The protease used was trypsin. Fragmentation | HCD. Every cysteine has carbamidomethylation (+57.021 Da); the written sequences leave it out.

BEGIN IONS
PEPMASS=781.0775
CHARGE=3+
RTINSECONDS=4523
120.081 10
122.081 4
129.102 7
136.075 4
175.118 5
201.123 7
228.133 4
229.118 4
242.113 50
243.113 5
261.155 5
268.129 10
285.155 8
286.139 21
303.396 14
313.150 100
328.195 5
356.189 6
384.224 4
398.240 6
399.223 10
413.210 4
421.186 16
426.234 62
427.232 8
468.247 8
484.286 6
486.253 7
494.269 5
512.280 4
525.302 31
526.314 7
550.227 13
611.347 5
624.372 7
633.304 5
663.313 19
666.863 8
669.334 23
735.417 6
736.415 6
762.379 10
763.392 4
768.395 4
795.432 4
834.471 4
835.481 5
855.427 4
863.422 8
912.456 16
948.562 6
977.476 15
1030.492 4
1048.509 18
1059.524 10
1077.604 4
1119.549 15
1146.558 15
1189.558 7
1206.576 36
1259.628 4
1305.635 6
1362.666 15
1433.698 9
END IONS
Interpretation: (+42.01)-AQAIVVGGGLAGVSAANTVLECGGK 0.99
Modifications: acetylation on the N-terminus; Calculated mass: 2340.2107 Da; Mass error: -0.0 ppm; Explained intensity: 63%; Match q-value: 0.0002; Order not fixed by the main ion series: A1-Q2, G23-K25
Matched peaks: b3 313.150 | b4 426.234 | b2 242.113 | y12 1206.576 | b5 525.302 | y6 663.313 | y10 1048.509 | y4 421.186 | y14 1362.666 | y9 977.476 | y11 1119.549 | y5 550.227 | y7 762.379 | y15 1433.698 | a3 285.155 | y8 863.422 | int. TV 201.123 | y1-H2O 129.102 | b6 624.372 | y12-NH3 1189.558 | a4 398.240 | y13 1305.635 | y3 261.155 | int. GGL 228.133 | b9 795.432 | y10-H2O 1030.492